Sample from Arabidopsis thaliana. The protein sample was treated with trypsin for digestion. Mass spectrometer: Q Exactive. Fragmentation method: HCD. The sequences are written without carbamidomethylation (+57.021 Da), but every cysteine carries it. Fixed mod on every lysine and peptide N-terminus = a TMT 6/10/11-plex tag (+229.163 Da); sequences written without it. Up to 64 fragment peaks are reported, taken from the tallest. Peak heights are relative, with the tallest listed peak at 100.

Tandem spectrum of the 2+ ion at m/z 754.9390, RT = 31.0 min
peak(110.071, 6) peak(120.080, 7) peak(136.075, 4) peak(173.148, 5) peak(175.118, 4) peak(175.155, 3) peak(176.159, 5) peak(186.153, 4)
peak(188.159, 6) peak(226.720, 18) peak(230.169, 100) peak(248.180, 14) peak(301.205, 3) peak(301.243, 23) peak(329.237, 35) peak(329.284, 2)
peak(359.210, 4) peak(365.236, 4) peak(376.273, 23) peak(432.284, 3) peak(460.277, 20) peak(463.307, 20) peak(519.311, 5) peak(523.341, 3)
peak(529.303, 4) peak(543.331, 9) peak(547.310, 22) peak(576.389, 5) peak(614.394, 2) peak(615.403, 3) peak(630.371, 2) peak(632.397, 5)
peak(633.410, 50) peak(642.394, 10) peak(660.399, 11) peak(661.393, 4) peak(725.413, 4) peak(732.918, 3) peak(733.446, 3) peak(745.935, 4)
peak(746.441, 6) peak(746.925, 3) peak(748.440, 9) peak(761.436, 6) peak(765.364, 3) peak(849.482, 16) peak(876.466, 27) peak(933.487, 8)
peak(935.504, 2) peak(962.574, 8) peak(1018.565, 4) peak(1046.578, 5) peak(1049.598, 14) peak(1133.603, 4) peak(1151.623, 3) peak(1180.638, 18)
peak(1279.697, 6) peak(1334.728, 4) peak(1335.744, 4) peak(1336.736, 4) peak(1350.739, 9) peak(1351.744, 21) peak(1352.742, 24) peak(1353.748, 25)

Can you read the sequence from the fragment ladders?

The neutral mass of the precursor (m/z 754.9390, 2+) is 1507.863 Da.

y-ion ladder, read starting at the C-terminus, from H2O plus a proton (19.018):
y1 376.273: +357.255 = K(+229.16)
y2 463.307: +87.034 = S
y3 576.389: +113.082 = L/I
y4 633.410: +57.021 = G
y5 748.440: +115.030 = D
y6 849.482: +101.042 = T
y7 962.574: +113.092 = L/I
y8 1049.598: +87.024 = S
y9 1180.638: +131.040 = M
What remains between the final y ion and the whole peptide (MH+)? 328.23 = V with the terminal +229.16

From the N-terminus, the b series, with one proton (1.007) as its origin:
b1 329.237: +328.230 = V with the terminal +229.16
b2 460.277: +131.040 = M
b3 547.310: +87.033 = S
b4 660.399: +113.089 = L/I
b5 761.436: +101.037 = T
b6 876.466: +115.030 = D
b7 933.487: +57.021 = G
b8 1046.578: +113.091 = L/I
b9 1133.603: +87.025 = S
Final b -> MH+ less water: 357.26 = K(+229.16)

The matching peptide is VMSLTDGLSK; 1507.869 Da is its calculated mass. Note that the steps do not separate L from I.

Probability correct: 99%
Ion assignments: cleaved tag at 230.169, a1 at 301.243, b1 at 329.237, y1 at 376.273, a2 at 432.284, b2 at 460.277, y2 at 463.307, a3 at 519.311, b3-H2O at 529.303, b3 at 547.310, y3 at 576.389, y4-H2O at 615.403, a4 at 632.397, y4 at 633.410, b4 at 660.399, b4 M+1 at 661.393, a5 at 733.446, parent-H2O++ at 745.935, parent-H2O++ M+1 at 746.441, y5 at 748.440, b5 at 761.436, y6 at 849.482, b6 at 876.466, b7 at 933.487, y7 at 962.574, a8 at 1018.565, b8 at 1046.578, y8 at 1049.598, b9 at 1133.603, y9 at 1180.638